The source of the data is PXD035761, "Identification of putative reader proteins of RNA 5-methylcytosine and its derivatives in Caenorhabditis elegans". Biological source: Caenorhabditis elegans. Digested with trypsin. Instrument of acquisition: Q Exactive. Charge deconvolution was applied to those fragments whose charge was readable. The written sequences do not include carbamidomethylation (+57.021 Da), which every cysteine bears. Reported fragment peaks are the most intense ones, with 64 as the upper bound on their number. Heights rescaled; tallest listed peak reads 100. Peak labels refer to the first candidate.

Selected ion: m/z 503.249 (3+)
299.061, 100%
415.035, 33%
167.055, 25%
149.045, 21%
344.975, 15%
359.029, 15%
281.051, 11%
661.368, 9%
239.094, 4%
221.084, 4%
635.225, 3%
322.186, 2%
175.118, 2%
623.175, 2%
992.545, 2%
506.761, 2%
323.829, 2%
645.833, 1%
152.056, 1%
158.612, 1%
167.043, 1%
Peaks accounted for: y1 (175.118), y2 (322.186), y5 (661.368), y8²⁺ (506.761)
Leading candidate: FANYHVDPIEFR (0.90)
Mods: none | Formula: C71H98N18O19 | Bonds covered: 4 of 11 | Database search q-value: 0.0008 | Precursor neutral mass: 1506.725 Da